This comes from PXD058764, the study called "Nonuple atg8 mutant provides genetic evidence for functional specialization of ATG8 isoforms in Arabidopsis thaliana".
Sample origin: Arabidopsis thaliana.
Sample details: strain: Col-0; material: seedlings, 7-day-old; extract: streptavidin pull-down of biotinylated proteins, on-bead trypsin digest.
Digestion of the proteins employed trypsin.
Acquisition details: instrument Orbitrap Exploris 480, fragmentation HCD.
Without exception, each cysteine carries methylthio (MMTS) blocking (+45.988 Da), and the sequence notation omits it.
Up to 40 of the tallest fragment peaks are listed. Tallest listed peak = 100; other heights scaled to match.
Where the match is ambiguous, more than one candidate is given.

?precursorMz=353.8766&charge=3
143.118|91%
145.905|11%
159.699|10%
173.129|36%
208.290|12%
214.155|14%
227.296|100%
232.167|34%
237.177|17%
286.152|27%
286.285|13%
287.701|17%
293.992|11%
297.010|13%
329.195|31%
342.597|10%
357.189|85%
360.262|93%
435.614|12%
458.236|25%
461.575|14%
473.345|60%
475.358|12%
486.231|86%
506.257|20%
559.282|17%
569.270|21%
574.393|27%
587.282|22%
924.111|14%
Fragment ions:
ion	m/z
y3	360.262
y4	473.345
y4++	237.177
y5	574.393
y5++	287.701
b2	286.152
b3	357.189
b4	486.231
b5	587.282
y1-H2O	143.118
b5-H2O	569.270
a3	329.195
a4	458.236
a5	559.282
Assignment: REAETLAKK[Methyl] [0.60]; else REAETLAK[Methyl]K [0.30]
The site of the modification is ambiguous.
Observed mass: 1058.608 Da